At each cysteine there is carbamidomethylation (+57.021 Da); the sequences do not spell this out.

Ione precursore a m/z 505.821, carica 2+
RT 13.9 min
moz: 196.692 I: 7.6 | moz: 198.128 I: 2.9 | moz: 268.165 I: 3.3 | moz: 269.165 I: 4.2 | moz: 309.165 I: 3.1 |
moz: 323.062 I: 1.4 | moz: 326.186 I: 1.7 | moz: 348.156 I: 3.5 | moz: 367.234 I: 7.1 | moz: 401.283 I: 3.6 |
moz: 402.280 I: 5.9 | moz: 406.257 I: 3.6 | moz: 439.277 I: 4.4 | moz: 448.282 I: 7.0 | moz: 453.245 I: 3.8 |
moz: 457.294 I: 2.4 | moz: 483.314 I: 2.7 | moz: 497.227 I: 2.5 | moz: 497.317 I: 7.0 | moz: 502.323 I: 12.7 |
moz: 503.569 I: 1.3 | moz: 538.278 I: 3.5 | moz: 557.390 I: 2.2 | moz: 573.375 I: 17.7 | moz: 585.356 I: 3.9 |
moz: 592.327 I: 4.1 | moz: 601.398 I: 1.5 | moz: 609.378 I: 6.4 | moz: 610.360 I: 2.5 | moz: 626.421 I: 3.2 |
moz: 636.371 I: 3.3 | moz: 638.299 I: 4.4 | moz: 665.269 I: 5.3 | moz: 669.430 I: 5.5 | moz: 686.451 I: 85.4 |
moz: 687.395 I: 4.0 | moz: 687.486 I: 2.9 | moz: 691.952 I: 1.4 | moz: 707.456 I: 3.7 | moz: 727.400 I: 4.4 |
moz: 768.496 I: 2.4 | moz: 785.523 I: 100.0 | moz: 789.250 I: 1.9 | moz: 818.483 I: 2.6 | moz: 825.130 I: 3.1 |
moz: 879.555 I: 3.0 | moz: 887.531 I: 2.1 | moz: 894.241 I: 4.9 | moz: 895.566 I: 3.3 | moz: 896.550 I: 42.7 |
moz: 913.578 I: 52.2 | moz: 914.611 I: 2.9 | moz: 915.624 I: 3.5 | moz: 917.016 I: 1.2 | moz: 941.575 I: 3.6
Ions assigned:
a2 198.128
y3 401.283
y8-H2O++ 448.282
y8++ 457.294
precursor-NH3++ 497.317
y5 573.375
b6 610.360
y6-NH3 669.430
y6 686.451
y7-NH3 768.496
y7 785.523
y8-H2O 895.566
y8-NH3 896.550
y8 913.578
Shortlist:
- PQVLATLLR [secure, 98%]
PTMs: none | Calculated monoisotopic mass: 1009.6284 Da | Protein: Importin-4 (Ipo4, Q8VI75) | Precursor neutral mass: 1009.627 Da | Cleavage: one end was not made by the enzyme

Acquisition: Sample species: Mus musculus. For digestion, trypsin was used. Measurements were performed with timsTOF Pro as the instrument.